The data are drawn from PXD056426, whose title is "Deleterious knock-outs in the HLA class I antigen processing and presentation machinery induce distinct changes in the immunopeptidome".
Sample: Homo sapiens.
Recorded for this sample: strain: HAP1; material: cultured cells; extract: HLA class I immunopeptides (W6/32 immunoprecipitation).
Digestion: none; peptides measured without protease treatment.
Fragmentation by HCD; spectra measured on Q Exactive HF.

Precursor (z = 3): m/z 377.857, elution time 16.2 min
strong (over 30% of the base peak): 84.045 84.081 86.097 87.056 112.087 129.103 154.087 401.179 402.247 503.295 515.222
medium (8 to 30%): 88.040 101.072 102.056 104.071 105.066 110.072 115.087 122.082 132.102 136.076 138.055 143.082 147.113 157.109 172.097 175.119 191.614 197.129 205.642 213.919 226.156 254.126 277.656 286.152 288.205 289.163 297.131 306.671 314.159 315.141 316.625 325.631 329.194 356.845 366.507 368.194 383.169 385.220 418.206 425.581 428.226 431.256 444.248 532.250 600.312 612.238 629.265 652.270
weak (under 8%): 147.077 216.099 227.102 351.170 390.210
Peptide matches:
  REDNNTNRL (confident, 99%)
Modified residues: none
Chemical formula: C43H74N18O18
Calculated mass: 1130.5428 Da
Intensity explained: 46%
Cleavages seen: 7 of 8
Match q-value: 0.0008
Source protein: Guanine nucleotide-binding protein G(olf) subunit alpha (GNAL, P38405)
Residues: 245-253
Precursor neutral mass: 1130.549 Da
Residues the ladder does not order: R1-E2
Assigned peaks: 86.097 [imm. L/I], 87.056 [imm. N], 401.179 [b3], 402.247 [y3], 515.222 [b4], 112.087 [imm. R-NH3], 503.295 [y4], 84.045 [imm. E-H2O], 88.040 [imm. D], 286.152 [b2], 132.102 [y1], 288.205 [y2], 629.265 [b5], 102.056 [imm. E], 385.220 [y3-NH3], 612.238 [b5-NH3], 383.169 [b3-H2O], 600.312 [y5-NH3]